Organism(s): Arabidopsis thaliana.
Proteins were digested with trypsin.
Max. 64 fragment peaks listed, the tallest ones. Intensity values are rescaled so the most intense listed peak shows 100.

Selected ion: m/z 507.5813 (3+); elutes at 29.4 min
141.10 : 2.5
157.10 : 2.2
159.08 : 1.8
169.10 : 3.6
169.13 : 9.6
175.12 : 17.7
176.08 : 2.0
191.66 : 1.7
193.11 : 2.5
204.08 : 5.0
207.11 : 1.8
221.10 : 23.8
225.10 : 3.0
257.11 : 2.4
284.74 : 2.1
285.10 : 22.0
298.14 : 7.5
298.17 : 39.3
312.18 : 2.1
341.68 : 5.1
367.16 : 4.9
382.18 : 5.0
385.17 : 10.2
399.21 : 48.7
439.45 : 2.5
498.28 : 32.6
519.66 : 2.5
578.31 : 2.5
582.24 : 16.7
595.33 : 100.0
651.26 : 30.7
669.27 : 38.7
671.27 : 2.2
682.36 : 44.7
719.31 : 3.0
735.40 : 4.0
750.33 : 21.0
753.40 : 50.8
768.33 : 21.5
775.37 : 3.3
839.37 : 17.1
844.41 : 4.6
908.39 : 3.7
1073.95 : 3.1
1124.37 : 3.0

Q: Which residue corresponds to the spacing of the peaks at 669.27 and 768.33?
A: With a residue mass of 99.07, valine (V) matches the gap of 99.06.

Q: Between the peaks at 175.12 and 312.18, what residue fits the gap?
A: The residue mass of histidine (H) is 137.06, which matches the gap of 137.06.

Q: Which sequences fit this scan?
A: M[Oxidation]HPAESVASPVSHR (0.98)

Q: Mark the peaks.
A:
m/z 175.12: y1
m/z 312.18: y2
m/z 399.21: y3
m/z 498.28: y4
m/z 595.33: y5
m/z 298.17: y5^2
m/z 682.36: y6
m/z 341.68: y6^2
m/z 753.40: y7
m/z 285.10: b2
m/z 582.24: b5
m/z 669.27: b6
m/z 768.33: b7
m/z 839.37: b8
m/z 382.18: y3-17
m/z 578.31: y5-17
m/z 735.40: y7-18
m/z 651.26: b6-18
m/z 750.33: b7-18
m/z 775.37: b8-64
m/z 908.39: b9-18
m/z 257.11: a2
m/z 141.10: internal PA-28
m/z 159.08: internal AS
m/z 169.10: internal PA
m/z 225.10: internal SH
m/z 385.17: internal PAES

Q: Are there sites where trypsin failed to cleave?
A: It has none.

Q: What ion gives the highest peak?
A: Peak at m/z 595.33, assigned y5: the last 5 residues (PVSHR), charge 1+.